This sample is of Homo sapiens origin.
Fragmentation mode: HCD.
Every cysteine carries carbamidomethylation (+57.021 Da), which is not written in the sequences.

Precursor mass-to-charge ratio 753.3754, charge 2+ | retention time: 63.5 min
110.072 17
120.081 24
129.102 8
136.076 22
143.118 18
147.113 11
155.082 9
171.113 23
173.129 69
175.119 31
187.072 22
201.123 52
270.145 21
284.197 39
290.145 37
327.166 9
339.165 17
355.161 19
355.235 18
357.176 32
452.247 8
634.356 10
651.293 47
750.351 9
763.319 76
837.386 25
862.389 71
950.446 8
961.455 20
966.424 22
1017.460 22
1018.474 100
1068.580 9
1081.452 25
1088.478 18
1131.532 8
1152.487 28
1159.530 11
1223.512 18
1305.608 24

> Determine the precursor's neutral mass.
1504.736 Da = 2 × (m/z − 1.00728).

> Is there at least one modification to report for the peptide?
Yes, specifically deamidation on N14.

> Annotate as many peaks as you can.
- internal IG-CO, 143.118
- internal IG, 171.113
- a2, 173.129
- y1, 175.119
- b2, 201.123
- b3-H2O, 270.145
- y2, 290.145
- b4-H2O, 357.176
- y7, 763.319
- y8, 862.389
- y9, 961.455
- y10, 1018.474

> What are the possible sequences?
SISSIGVVGTAEDN[+0.9840]R - very strong, 99%

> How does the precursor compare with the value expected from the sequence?
Theory gives m/z 753.3757; the error is then -0.4 ppm.

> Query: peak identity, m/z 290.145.
At m/z 290.145: y2, corresponding to the last 2 residues (NR), charge 1+.

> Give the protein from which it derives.
D-dopachrome decarboxylase (DDT, P30046), residues 61 to 75 (not unique: other genes encoding it, 1).